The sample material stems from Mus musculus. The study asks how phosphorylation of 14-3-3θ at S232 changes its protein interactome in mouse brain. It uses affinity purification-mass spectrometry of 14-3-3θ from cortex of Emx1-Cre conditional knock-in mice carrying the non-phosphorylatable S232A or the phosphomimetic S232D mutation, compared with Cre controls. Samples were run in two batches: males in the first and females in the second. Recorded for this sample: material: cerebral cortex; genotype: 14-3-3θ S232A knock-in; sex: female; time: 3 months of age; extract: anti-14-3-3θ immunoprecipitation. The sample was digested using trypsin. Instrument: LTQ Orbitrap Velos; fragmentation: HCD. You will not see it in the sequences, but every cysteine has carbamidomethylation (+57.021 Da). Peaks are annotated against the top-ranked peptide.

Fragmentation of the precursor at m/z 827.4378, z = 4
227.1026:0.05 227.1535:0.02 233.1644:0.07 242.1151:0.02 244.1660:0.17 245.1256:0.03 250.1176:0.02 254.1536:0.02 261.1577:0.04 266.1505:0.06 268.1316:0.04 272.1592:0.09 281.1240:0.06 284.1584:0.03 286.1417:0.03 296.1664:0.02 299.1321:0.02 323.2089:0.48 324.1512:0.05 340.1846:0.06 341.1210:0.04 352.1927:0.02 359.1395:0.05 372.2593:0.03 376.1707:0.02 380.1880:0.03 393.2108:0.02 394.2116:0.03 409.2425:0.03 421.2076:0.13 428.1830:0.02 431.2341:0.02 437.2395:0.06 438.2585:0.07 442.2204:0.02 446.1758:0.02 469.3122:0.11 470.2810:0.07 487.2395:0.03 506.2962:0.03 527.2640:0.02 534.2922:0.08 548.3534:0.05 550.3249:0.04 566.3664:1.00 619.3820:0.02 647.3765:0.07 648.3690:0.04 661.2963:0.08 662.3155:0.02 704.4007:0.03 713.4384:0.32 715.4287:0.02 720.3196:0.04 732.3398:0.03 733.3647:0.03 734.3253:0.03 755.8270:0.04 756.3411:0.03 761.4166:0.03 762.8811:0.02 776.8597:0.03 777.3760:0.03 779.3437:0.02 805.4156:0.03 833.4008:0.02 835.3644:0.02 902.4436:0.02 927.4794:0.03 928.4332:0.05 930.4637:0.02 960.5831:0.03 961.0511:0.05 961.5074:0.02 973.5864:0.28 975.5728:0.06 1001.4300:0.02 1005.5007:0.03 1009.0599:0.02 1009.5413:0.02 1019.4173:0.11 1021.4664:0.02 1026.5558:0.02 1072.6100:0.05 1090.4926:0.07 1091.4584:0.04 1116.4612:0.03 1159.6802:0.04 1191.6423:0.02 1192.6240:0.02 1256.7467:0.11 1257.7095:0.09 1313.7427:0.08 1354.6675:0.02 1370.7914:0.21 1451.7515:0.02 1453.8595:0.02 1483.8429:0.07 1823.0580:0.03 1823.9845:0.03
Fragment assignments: 227.1026 (internal-PE), 233.1644 (internal-FI-CO), 242.1151 (internal-GPS), 244.1660 (y2), 245.1256 (internal-FP), 254.1536 (b3-H2O), 261.1577 (internal-FI), 266.1505 (internal-PSV-H2O), 272.1592 (b3), 284.1584 (internal-PSV), 286.1417 (internal-PST), 299.1321 (internal-GGPS), 323.2089 (internal-PPK), 340.1846 (internal-PEL), 359.1395 (internal-PTC), 372.2593 (y3), 421.2076 (internal-PPPE), 437.2395 (internal-PPEL), 469.3122 (y4), 534.2922 (internal-PPPEL), 550.3249 (internal-PPELL), 566.3664 (y5), 647.3765 (internal-PPPELL), 648.3690 (y12-H2O++), 661.2963 (internal-PSTCSK), 713.4384 (y6), 734.3253 (b14-NH3++), 973.5864 (y8), 1009.0599 (y19++), 1159.6802 (y10), 1256.7467 (y11), 1313.7427 (y12), 1370.7914 (y13), 1483.8429 (y14), 1823.0580 (y17)
Assignment: TVAPSTCSKPTCPPPELLGGPSVFIFPPKPK
Estimated confidence: 0.90
Monoisotopic mass: 3305.7192 Da
Error: +0.9 ppm
Measured neutral mass: 3305.722 Da
Order not fixed by the main ion series: T1-A3, P4-C12, P15-L17, S22-V23, F24-I25, P30-K31